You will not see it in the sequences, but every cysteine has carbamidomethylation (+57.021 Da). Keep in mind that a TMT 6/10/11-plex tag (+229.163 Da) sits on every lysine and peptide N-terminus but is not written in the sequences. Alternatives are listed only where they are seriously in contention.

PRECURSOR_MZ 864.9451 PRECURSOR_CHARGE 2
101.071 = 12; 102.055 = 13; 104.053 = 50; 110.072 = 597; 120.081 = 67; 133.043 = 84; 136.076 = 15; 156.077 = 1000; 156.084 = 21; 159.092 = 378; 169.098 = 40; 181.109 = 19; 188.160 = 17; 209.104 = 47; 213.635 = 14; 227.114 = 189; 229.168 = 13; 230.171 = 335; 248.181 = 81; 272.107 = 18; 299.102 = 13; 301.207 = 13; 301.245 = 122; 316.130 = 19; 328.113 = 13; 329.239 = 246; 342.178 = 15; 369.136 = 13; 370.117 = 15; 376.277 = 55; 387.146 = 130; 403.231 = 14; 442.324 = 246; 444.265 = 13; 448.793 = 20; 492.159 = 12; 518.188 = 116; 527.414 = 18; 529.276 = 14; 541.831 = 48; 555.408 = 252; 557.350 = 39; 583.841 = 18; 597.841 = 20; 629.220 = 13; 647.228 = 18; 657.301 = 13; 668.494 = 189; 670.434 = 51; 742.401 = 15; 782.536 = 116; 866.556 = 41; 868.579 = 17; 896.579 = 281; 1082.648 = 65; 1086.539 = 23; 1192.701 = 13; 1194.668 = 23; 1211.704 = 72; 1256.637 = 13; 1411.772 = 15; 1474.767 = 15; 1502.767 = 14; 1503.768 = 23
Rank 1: VIILNNWEMCAH (secure, 99%)
PTMs: only the fixed ones
Formula: C74[13C]4H122N19[15N]O20S2
Theoretical neutral mass: 1727.8690 Da
Error: +3.8 ppm
Explained intensity: 84%
Cleavages seen: 11 of 11
Organism: Oreochromis niloticus
Observed mass: 1727.876 Da
Cleavage: one end was not made by the enzyme
Order taken from the database: none
Explained peaks:
102.055 immonium E
104.053 immonium M
110.072 immonium H
133.043 immonium C(cam)
156.077 y1
159.092 immonium W
209.104 y2-18
227.114 y2
230.171 tag ion
301.245 a1
316.130 WE internal
329.239 b1
342.178 LNN internal
369.136 y3-18
387.146 y3
442.324 b2
492.159 EMCA internal
518.188 y4
527.414 a3
555.408 b3
629.220 y5-18
647.228 y5
668.494 b4
782.536 b5
868.579 a6
896.579 b6
1194.668 b8-17
1211.704 b8
1502.767 b10
1503.768 b10 isotope

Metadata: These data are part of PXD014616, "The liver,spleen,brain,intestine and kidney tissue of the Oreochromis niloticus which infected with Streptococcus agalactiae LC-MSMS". The sample derives from Oreochromis niloticus niloticus. Sample conditions: fraction: 5. The peptides result from digestion with trypsin. Tandem mass spectra were obtained on Q Exactive by means of HCD fragmentation.